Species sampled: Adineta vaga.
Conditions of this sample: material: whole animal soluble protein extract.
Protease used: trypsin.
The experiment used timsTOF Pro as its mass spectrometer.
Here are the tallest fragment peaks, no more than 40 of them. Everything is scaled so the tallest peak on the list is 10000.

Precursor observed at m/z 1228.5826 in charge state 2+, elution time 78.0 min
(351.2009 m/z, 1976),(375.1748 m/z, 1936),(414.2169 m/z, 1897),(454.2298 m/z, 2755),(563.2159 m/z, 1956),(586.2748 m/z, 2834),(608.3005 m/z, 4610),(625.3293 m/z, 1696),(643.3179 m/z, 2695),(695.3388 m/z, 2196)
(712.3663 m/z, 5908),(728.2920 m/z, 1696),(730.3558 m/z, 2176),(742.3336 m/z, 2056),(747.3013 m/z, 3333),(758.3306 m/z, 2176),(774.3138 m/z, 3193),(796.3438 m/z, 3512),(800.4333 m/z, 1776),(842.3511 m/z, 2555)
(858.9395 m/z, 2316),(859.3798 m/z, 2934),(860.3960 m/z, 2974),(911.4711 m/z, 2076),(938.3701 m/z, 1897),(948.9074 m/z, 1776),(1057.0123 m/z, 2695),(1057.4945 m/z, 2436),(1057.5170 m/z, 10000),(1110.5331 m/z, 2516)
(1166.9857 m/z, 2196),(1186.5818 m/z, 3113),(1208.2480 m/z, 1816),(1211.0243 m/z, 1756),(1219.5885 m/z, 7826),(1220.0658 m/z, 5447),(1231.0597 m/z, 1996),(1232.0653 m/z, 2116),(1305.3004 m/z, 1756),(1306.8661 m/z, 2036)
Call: SQQPIASPWDLC[+57.0215]ITESPFDHK
Estimated confidence: 0.90
Lower-ranked matches: none found
Precursor mass error: +1.2 ppm; Intensity explained: 39%; Bond coverage: 7 of 20; Residues the ladder does not order: S1-Q3, P4-A6, P8-D10, L11-T14, P17-K21
Matched peaks: 643.32 = y5, 730.36 = y6, 859.38 = y7, 1057.01 = y18++, 625.33 = b6, 712.37 = b7, 1110.53 = b10, 842.35 = y7-NH3, 608.30 = b6-NH3, 695.34 = b7-NH3, 1219.59 = p-H2O++, 1220.07 = p-NH3++, 375.17 = internal C[+57.0215]IT